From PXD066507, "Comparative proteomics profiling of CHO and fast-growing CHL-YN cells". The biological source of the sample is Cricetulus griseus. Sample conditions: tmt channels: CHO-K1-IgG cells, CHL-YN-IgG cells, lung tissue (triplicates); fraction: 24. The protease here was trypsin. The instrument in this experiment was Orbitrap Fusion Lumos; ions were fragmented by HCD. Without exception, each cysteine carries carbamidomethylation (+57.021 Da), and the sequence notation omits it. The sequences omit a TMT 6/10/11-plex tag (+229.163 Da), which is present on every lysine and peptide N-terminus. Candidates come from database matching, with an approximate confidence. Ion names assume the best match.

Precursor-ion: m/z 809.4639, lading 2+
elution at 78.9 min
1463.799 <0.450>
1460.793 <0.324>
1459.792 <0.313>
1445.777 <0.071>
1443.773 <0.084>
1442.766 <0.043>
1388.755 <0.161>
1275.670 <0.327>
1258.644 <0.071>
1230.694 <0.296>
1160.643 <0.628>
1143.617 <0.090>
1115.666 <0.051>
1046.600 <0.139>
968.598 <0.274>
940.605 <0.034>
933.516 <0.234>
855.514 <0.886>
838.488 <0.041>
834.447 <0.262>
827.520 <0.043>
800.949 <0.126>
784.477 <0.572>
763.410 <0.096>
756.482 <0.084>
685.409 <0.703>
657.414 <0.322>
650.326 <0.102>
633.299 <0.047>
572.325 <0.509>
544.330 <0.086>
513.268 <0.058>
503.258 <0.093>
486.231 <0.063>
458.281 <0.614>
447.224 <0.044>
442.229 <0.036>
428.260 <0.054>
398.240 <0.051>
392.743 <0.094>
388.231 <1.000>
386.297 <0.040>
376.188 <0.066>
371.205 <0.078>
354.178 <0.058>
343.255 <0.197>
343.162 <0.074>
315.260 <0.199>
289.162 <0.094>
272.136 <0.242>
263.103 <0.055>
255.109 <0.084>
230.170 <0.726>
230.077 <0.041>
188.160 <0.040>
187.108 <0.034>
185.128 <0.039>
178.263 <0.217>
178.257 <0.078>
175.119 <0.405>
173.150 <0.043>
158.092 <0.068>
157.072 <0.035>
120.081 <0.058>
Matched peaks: 175.119: y1, 289.162: y2, 388.231: y3, 503.258: y4, 650.326: y5, 763.410: y6, 834.447: y7, 933.516: y8, 1046.600: y9, 1160.643: y10, 1275.670: y11, 343.255: b1, 458.281: b2, 572.325: b3, 685.409: b4, 784.477: b5, 855.514: b6, 968.598: b7, 1115.666: b8, 1230.694: b9, 158.092: y1-NH3, 272.136: y2-NH3, 371.205: y3-NH3, 486.231: y4-NH3, 633.299: y5-NH3, 1143.617: y10-NH3, 1258.644: y11-NH3, 838.488: b6-NH3, 315.260: a1, 544.330: a3, 657.414: a4, 756.482: a5, 827.520: a6, 940.605: a7, 800.949: precursor-NH3²⁺, 185.128: int. AI, 230.077: int. DN, 263.103: int. FD, 343.162: int. DNL, 376.188: int. IFD, 398.240: int. NLVA, 442.229: int. DNLV, 447.224: int. AIFD, 120.081: Imm-F, 230.170: cleaved tag
Match: LDNLVAIFDVNR [99%]
Precursor mass error: +2.7 ppm
Explained intensity: 82%
Bond coverage: 11 of 11
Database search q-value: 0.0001
Order not shown by the fragments: none